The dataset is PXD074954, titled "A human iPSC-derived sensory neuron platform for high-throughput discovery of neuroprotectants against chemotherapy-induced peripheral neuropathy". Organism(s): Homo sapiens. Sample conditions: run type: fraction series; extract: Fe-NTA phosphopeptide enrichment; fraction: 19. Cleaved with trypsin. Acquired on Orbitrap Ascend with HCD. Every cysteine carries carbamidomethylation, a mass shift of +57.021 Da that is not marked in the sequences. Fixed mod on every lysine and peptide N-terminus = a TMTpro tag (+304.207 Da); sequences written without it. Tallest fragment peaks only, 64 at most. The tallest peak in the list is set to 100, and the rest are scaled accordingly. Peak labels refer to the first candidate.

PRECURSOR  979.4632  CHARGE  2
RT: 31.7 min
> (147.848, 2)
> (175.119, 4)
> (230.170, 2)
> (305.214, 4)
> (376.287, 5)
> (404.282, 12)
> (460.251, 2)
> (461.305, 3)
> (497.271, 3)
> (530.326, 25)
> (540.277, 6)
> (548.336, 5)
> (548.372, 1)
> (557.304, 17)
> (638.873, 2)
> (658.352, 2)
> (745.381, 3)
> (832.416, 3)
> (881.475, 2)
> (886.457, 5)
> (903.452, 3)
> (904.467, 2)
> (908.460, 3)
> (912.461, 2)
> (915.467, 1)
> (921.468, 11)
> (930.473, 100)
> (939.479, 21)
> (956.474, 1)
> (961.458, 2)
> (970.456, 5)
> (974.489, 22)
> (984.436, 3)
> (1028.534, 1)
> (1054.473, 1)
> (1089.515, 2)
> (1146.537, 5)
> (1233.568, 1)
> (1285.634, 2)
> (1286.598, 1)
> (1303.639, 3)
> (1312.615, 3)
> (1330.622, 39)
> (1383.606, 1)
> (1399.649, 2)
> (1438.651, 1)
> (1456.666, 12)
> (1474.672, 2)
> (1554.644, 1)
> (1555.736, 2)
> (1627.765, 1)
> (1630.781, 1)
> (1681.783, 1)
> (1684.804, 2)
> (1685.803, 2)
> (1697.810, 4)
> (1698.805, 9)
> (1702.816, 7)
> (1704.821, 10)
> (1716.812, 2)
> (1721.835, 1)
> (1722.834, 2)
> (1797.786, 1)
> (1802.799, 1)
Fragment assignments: 930.473: p-H3PO4++ | 1330.622: y14+ | 530.326: b3-H3PO4+ | 974.489: y10+ | 557.304: y5+ | 404.282: b1+ | 1456.666: y16-H3PO4+ | 540.277: y5-NH3+ | 1146.537: y12+ | 970.456: p-H2O++ | 376.287: a1+ | 886.457: b7-H3PO4+ | 305.214: cleaved tag | 175.119: y1+ | 461.305: b2+ | 1312.615: y14-H2O+ | 984.436: b7+ | 903.452: y9+ | 832.416: y8+ | 745.381: y7+ | 1303.639: b12-H3PO4+ | 658.352: y6+ | 1399.649: y15-H3PO4+ | 460.251: y4+ | 1089.515: y11+ | 956.474: y10-H2O+ | 1383.606: b12-H2O+ | 1233.568: y13+ | 1554.644: y16+ | 1028.534: b9-H3PO4+
Proposed peptide: VGS(ph)PSGDAASSTPPSTR
Reliability: 99%
Chemical formula: C71[13C]7H130N21[15N]2O33P | Calculated mass: 1956.9115 Da | Precursor mass error: +0.2 ppm | Intensity explained: 72% | Source protein: DNA-directed DNA/RNA polymerase mu (POLM, Q9NP87) | Location: 10-26 | Species: Homo sapiens | Measured neutral mass: 1956.912 Da